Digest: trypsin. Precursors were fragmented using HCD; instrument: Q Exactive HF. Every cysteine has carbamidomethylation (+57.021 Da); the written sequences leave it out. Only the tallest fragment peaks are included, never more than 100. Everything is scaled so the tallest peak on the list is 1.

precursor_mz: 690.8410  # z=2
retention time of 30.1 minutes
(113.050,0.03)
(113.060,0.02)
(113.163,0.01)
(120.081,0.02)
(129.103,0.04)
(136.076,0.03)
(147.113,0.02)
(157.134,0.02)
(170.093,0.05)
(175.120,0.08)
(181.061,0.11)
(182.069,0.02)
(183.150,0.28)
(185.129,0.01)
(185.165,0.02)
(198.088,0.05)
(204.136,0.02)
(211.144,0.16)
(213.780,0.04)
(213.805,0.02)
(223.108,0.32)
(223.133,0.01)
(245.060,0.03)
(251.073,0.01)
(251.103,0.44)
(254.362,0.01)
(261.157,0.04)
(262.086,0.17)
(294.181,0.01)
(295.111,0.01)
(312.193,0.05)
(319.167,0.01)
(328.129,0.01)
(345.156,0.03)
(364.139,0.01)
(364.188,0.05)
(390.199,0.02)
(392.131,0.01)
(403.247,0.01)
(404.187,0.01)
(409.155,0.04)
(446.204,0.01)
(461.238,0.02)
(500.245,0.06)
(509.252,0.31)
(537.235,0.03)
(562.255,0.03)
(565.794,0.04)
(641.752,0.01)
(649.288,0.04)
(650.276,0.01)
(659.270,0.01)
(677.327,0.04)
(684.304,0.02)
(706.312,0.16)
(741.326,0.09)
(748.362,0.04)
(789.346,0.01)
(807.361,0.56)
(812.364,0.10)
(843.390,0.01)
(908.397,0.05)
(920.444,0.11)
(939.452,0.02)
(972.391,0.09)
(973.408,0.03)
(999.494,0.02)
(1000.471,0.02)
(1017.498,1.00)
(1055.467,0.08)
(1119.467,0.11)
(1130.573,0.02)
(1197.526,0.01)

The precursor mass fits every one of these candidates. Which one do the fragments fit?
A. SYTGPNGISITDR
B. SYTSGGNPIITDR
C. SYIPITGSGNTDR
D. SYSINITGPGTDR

(C)

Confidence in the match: 0.99
Assigned peaks: imm Y at 136.076 | y1 at 175.120 | int(IP-CO) at 183.150 | int(IP) at 211.144 | a2 at 223.108 | b2 at 251.103 | int(PIT-H2O) at 294.181 | int(PIT) at 312.193 | b3 at 364.188 | y8²⁺ at 404.187 | b4 at 461.238 | y10-H2O²⁺ at 500.245 | y10²⁺ at 509.252 | y5 at 562.255 | y11²⁺ at 565.794 | y6 at 649.288 | y7 at 706.312 | y8-H2O at 789.346 | y8 at 807.361 | y9 at 920.444 | y10-H2O at 999.494 | y10-NH3 at 1000.471 | y10 at 1017.498 | y11 at 1130.573